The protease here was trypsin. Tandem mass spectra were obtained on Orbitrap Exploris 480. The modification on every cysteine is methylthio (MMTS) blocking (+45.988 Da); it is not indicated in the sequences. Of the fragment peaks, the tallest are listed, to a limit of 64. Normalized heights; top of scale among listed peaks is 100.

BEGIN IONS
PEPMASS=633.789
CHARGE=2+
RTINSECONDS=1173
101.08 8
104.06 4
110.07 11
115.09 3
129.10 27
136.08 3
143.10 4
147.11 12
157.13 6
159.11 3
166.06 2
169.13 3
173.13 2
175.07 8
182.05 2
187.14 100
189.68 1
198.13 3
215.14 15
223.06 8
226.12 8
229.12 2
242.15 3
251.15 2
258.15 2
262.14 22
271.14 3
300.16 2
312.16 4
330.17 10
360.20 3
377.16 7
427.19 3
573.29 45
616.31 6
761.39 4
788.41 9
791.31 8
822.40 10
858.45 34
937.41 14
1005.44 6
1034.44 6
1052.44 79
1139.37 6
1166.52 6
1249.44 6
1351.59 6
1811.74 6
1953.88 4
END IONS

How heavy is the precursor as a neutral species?
Subtract 1.00728 from the m/z and multiply the result by 2: 1265.563 Da.

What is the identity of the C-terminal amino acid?
Lysine, i.e. K.

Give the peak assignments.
[(147.11, "y1 +K"), (262.14, "y2 +D"), (377.16, "y3 +D"), (573.29, "y5 +PV"), (788.41, "y7 +SK"), (937.41, "y8 +C"), (1052.44, "y9 +D"), (215.14, "b2 +TI"), (330.17, "b3 +D"), (1005.44, "b9"), (1034.44, "y9-H2O"), (312.16, "b3-H2O"), (187.14, "a2"), (229.12, "int. ID")]

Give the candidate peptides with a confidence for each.
* TIDCSKPVDDK [very strong, 99%]

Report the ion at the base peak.
The ion observed at m/z 187.14 is a2. It represents the first 2 residues (TI), charge 1+, minus CO.